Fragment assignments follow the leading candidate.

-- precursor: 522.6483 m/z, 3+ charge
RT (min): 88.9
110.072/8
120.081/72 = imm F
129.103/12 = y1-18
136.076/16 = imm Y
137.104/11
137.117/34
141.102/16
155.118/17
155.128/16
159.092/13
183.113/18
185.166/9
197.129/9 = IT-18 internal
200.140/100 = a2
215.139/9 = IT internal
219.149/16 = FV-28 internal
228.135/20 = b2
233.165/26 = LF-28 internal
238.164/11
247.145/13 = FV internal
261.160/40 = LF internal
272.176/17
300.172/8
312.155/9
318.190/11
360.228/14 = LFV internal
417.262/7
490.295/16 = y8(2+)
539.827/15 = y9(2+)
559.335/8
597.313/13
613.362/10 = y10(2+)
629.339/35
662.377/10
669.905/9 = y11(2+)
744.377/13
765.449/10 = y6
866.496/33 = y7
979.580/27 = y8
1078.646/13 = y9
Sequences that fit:
1. NILFVITKLDVYK - 0.99
Mods: none
Calculated monoisotopic mass: 1564.9229 Da
Precursor error: +0.1 ppm
Intensity explained: 63%
From protein: Nascent polypeptide-associated complex subunit alpha-2 (NACA2, Q9H009)
Observed mass: 1564.923 Da

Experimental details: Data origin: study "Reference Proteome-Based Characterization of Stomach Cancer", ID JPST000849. The biological source of the sample is Homo sapiens. Sample conditions: strain: SNU-1; material: cells; health: stomach cancer; fraction: fraction 7. Proteins were subjected to digestion with trypsin. MS/MS on Q Exactive, fragmentation by HCD.